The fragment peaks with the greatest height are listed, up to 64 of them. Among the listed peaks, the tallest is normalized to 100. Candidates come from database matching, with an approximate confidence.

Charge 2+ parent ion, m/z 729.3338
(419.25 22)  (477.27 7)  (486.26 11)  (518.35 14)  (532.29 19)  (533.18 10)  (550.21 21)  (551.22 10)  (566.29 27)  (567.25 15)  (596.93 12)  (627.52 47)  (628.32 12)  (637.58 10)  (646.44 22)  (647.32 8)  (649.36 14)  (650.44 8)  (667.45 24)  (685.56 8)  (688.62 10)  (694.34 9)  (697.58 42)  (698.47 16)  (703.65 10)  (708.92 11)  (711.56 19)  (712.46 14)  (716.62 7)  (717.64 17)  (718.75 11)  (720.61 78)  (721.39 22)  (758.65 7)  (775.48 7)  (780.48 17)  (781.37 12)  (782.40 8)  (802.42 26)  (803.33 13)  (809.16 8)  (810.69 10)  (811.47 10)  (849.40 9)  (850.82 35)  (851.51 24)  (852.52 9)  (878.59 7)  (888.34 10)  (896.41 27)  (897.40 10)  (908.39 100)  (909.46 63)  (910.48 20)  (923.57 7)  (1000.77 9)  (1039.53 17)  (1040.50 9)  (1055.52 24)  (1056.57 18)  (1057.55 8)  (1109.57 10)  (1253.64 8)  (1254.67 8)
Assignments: 908.39 = y9, 720.61 = p-H2O 2+, 909.46 = y9 13C, 627.52 = y12 2+, 851.51 = y8, 1055.52 = y10, 419.25 = y4, 550.21 = b5, 532.29 = b5-H2O, 1056.57 = y10 13C, 780.48 = y7, 1039.53 = b10, 649.36 = y6, 518.35 = y5, 551.22 = b5 13C, 1040.50 = b10 13C, 852.52 = y8 13C, 1253.64 = y12, 809.16 = b8, 1254.67 = y12 13C
Candidates:
  M[Oxidation]GPTFGAMMVSGQK - secure, 99%
PTMs: oxidation on M1 | Chemical formula: C61H100N16O19S3 | Calculated mass: 1456.6513 Da | Precursor mass error: +1.2 ppm | Matched intensity: 47% | Bonds covered: 8 of 13 | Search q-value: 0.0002 | Source protein: Thiamine thiazole synthase, chloroplastic (THI1, A0A8T2R0D7) | Location: 309-322 | Organism: Ceratopteris richardii | Precursor neutral mass: 1456.653 Da | Order not fixed by the main ion series: M1-G2, P3-T4, S11-K14

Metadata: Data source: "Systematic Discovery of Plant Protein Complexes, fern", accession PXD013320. The sample was obtained from Ceratopteris richardii. The sample: run type: fraction series; material: frond extract; extract: native extract, size exclusion chromatography. The digestion used trypsin. The instrument was Orbitrap Fusion. Fragment tolerance: 0.5 m/z.